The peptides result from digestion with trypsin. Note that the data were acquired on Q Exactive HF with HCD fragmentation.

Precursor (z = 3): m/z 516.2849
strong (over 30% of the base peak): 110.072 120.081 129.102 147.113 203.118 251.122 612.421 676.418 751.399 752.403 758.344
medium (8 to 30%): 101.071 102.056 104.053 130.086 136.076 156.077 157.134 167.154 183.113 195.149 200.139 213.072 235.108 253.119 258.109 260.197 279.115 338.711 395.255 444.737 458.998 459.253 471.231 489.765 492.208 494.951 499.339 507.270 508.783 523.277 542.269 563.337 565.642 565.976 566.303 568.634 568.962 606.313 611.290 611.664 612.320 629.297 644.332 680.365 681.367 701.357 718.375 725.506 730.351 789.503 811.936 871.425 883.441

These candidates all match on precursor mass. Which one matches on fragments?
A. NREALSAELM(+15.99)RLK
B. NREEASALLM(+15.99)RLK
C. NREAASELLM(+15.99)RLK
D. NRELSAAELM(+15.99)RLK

NREAASELLM(+15.99)RLK, choice C. The counts of b and y ions that match are 8 for A, 10 for B, 13 for C and 7 for D.

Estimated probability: 0.99
Matched peaks: 758.344 b(7), 147.113 y(1), 676.418 y(5), 612.421 y(5)-CH4SO, 129.102 y(1)-H2O, 102.056 imm. E, 542.269 b(5), 494.951 p-CH4SO+++, 563.337 y(4), 130.086 y(1)-NH3, 871.425 b(8), 499.339 y(4)-CH4SO, 104.053 imm. M, 611.290 b(6)-H2O, 629.297 b(6), 200.139 y(3)-NH3++, 395.255 y(6)++, 789.503 y(6), 725.506 y(6)-CH4SO, 471.231 b(4), 338.711 y(5)++, 644.332 b(11)++, 730.351 a(7), 260.197 y(2)